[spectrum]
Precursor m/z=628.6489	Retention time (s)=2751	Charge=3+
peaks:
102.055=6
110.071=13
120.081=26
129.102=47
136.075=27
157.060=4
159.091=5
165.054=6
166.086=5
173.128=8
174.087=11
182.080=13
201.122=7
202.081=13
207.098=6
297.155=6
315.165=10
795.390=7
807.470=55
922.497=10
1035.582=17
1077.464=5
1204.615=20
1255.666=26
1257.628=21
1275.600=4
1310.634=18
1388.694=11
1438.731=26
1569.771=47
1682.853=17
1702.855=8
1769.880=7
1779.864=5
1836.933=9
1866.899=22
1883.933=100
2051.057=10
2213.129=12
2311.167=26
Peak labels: {"182.080": "y1+", "807.470": "y6+", "922.497": "y7+", "1035.582": "y8+", "1310.634": "y10+", "1438.731": "y11+", "1569.771": "y12+", "1682.853": "y13+", "1769.880": "y14+", "202.081": "b2+", "315.165": "b3+", "1077.464": "b9+", "795.390": "b13++", "1702.855": "b14+", "297.155": "b3-H2O+", "174.087": "a2+", "1883.933": "prec+", "173.128": "SI-CO internal", "201.122": "SI internal", "136.075": "imm(Y)"}
Likeliest peptide: NSIMKC(cam)DIDIRKDLY - very strong
Chemical formula: C80H134N22O26S2
Monoisotopic mass: 1882.9281 Da
Error: -1.7 ppm
Backbone bonds with an ion: 10 of 14

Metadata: Source organism: Mus musculus. Recorded for this sample: extract: 80% acetonitrile supernatant, HLB solid phase extraction, reduced and alkylated peptides. The experiment did not involve protease digestion of the sample. Data were collected on Q Exactive.